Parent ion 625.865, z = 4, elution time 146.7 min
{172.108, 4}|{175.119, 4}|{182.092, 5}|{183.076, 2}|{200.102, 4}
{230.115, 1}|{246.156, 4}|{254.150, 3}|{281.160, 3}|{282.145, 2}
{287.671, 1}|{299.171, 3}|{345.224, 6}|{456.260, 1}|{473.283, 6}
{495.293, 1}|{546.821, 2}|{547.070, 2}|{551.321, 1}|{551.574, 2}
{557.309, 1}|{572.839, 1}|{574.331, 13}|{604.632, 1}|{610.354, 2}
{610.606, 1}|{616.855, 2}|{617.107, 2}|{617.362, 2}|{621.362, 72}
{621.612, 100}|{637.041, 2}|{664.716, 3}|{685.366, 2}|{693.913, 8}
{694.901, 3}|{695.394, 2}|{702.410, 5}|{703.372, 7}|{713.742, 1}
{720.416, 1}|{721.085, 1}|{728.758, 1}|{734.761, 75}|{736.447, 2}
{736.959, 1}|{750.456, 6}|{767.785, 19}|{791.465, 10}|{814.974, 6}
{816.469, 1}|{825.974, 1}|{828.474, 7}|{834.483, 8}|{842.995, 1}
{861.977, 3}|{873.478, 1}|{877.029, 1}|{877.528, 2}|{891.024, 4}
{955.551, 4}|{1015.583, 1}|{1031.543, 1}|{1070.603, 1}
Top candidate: QAVPLLRPERPLVGTGLETQVAR, 0.99
Modified residues: none; Intensity explained: 85%; Bond coverage: 15 of 22; Neutral mass: 2499.431 Da; Residues the ladder does not order: L6-R7, P8-V13, G14-T15
Fragment annotation: 621.612 prec-NH3 4+; 734.761 y20 3+; 621.362 prec-H2O 4+; 767.785 y21 3+; 574.331 y5; 791.465 y22 3+; 834.483 b16-NH3 2+; 703.372 y6; 345.224 y3; 473.283 y4; 702.410 y19 3+; 182.092 b2-H2O; 246.156 y2; 891.024 b17-NH3 2+; 955.551 b18-NH3 2+; 200.102 b2; 175.119 y1; 172.108 a2; 299.171 b3; 861.977 y16 2+; 664.716 y18 3+; 281.160 b3-H2O; 685.366 y6-H2O; 183.076 b2-NH3; 551.574 y20 4+ isotope; 282.145 b3-NH3; 551.321 y20 4+; 456.260 y4-NH3; 873.478 y8; 842.995 b16 2+; 1031.543 y10; 230.115 int TQ; 557.309 y5-NH3; 287.671 y5 2+

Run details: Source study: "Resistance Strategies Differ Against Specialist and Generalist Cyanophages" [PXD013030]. Cleavage enzyme: trypsin. The instrument in this experiment was Q Exactive; ions were fragmented by HCD.